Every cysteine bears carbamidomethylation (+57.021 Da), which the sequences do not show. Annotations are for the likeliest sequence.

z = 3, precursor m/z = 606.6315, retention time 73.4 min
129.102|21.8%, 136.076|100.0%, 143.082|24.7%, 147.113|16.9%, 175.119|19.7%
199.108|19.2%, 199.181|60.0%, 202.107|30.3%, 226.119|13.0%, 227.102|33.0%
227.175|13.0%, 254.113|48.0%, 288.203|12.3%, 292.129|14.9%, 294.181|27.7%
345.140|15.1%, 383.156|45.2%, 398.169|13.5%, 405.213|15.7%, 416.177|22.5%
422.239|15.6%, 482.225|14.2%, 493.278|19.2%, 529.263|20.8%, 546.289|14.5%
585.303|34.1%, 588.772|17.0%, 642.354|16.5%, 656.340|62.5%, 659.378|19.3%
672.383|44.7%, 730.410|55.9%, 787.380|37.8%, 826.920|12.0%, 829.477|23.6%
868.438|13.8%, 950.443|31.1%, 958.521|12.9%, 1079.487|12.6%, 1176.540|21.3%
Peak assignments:
147.113 y1 +K
294.181 y2 +F
422.239 y3 +Q
585.303 y4 +Y
656.340 y5 +A
787.380 y6 +M
950.443 y7 +Y
1079.487 y8 +E
1176.540 y9 +P
588.772 y9^2
227.175 b2 +LI
868.438 b9
129.102 y1-H2O
405.213 y3-NH3
199.181 a2
143.082 internal AA
199.108 internal PE-CO
227.102 internal PE
292.129 internal YQ
345.140 internal N[Deamidated]TGA
136.076 Imm-Y
Interpretation: LIN[Deamidated]TGAAPEYMAYQFK
Probability: 0.90
Mass error: +1.2 ppm | Matched intensity: 57% | Cleavages seen: 10 of 15 | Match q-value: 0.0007 | Measured neutral mass: 1816.873 Da | Order not fixed by the main ion series: N3-A7

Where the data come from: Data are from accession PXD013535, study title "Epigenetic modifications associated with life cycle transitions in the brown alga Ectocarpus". Taxonomy: Ectocarpus siliculosus. Experimental condition: strain: Ec32; material: histones from isolated nuclei; extract: acid-extracted histones, SDS-PAGE gel band, protease digest. Protease used: trypsin. The peptide ions were fragmented by HCD; the mass spectrometer was Q Exactive HF-X.